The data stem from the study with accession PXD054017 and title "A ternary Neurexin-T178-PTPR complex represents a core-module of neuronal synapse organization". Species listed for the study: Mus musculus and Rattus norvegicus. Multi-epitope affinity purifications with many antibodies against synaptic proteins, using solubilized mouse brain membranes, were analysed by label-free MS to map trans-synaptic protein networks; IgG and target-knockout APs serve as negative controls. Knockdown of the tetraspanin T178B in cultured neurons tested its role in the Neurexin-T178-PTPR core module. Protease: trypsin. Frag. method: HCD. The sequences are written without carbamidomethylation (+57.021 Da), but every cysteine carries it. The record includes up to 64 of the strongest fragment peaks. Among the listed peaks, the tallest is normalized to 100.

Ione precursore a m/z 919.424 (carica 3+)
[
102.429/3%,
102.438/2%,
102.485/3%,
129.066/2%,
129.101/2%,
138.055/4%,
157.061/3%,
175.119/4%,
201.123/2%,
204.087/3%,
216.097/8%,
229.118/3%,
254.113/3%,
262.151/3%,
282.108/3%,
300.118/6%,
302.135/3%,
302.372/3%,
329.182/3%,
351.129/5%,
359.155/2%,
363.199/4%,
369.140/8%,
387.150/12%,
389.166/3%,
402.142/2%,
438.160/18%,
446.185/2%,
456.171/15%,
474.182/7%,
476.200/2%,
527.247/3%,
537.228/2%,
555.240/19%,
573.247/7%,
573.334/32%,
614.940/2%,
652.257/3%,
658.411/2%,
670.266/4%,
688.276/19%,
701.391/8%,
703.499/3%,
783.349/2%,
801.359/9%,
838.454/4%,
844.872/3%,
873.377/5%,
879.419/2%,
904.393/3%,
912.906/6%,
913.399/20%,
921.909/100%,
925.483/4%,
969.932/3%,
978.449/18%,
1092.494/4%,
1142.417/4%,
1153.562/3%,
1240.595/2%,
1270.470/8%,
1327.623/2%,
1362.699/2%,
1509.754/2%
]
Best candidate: [Gln->pyro-Glu]-QTSSSVDIIPGSCNSSNNSHQPLTSR
Confidence in the match: firm
Mods: cyclisation to pyroglutamate on the N-terminus; Formula: C110H178N36O45S; Theoretical neutral mass: 2755.2467 Da; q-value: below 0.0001; Source protein: Metabotropic glycine receptor (Gpr158, Q8C419); Organism: Mus musculus; Measured neutral mass: 2755.250 Da
Peak annotations: y1 (175.119); int(DI-CO) (201.123); int(DI) (229.118); y2 (262.151); b3-H2O (282.108); b3 (300.118); int(SVD) (302.135); a4 (359.155); y3 (363.199); b4-H2O (369.140); b4 (387.150); int(SSVD) (389.166); int(PGSC) (402.142); a5 (446.185); b5-H2O (456.171); b5 (474.182); b6-H2O (555.240); b6 (573.247); y5 (573.334); b7-H2O (670.266); b7 (688.276); y6 (701.391); b8-H2O (783.349); b8 (801.359); y7 (838.454); y15(2+) (844.872); y16(2+) (873.377); y17-H2O(2+) (912.906); y17(2+) (921.909); y8 (925.483); y18-NH3(2+) (969.932); y18(2+) (978.449); y10 (1153.562); y11 (1240.595); y12 (1327.623)